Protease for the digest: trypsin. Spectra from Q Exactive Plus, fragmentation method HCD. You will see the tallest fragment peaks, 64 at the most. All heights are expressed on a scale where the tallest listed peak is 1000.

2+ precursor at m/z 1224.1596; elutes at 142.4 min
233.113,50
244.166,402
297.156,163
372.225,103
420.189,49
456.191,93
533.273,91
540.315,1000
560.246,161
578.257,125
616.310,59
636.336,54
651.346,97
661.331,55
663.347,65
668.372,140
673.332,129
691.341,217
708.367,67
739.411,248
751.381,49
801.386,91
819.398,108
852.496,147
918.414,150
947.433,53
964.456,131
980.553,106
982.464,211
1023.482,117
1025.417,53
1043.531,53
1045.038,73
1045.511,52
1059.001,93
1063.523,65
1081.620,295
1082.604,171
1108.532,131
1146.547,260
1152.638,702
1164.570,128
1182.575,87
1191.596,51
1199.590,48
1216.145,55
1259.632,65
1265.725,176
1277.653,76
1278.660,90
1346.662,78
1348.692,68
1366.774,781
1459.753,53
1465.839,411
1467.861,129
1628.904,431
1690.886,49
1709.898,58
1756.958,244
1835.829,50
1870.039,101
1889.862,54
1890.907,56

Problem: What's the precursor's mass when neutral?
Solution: Result 2446.305 Da; calc: (m/z − 1.00728) × 2.

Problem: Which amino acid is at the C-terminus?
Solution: K, that is, lysine.

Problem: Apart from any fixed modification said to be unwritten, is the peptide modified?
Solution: No reportable modification.

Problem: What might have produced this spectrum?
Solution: SAFGSQLQYVTLATQIAQPAQPK 0.99

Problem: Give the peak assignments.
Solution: y2+ (244.166), int(AQP) (297.156), y3+ (372.225), int(FGSQ) (420.189), int(QLQY) (533.273), y5+ (540.315), b6-H2O+ (560.246), b6+ (578.257), y6-NH3+ (651.346), a7+ (663.347), y6+ (668.372), b7-H2O+ (673.332), b7+ (691.341), y7+ (739.411), b8-H2O+ (801.386), b8+ (819.398), y8+ (852.496), b9-H2O+ (964.456), y9+ (980.553), b9+ (982.464), b10-H2O+ (1063.523), y11+ (1152.638), b11-H2O+ (1164.570), b11+ (1182.575), y12+ (1265.725), b12-H2O+ (1277.653), b12-H2O+ 13C (1278.660), b13-H2O+ (1348.692), y13+ (1366.774), y14+ (1465.839), y15+ (1628.904), b16-H2O+ (1690.886), y16+ (1756.958), y17+ (1870.039)

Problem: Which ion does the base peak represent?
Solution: Ion: y5+. m/z: 540.315. Corresponds to the last 5 residues (PAQPK), charge 1+.

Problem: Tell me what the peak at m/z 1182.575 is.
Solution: m/z 1182.575, ion b11+, the first 11 residues (SAFGSQLQYVT), charge 1+.

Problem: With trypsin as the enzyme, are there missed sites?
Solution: There are none.